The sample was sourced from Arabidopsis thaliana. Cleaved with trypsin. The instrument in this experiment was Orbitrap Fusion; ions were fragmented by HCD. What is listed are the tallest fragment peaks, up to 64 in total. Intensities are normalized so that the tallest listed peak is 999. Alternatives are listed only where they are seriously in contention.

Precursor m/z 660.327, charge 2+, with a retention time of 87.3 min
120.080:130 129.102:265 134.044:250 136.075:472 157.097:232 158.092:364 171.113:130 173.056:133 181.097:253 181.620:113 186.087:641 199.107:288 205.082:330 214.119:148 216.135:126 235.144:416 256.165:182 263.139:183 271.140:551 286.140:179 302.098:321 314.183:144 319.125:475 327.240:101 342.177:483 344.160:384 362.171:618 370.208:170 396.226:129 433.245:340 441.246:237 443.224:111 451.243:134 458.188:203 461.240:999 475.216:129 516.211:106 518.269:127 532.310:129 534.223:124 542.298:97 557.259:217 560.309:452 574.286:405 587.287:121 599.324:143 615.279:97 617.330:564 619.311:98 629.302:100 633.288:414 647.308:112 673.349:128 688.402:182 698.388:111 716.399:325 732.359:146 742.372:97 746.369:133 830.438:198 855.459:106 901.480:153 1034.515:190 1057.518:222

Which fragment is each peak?
internal PTYV = 461.240; internal PTY = 362.171; internal PTYVVG = 617.330; internal GVN = 271.140; internal GVNA = 342.177; y3 = 319.125; imm Y = 136.075; internal PTYVV = 560.309; y6 = 574.286; internal PTY-H2O = 344.160; y2 = 205.082; y3-NH3 = 302.098; y1 = 134.044; y6-NH3 = 557.259; y5-NH3 = 458.188; y10 = 1034.515; internal VVG = 256.165; b3 = 286.140; internal VGVN = 370.208; b2 = 173.056; b7 = 746.369; y5 = 475.216; y7 = 673.349; b6 = 647.308; b6-H2O = 629.302; a6 = 619.311

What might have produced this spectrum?
GDIPTYVVGVNAD, probability 0.99

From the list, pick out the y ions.
y1, y2, y3, y5, y6, y7 and y10.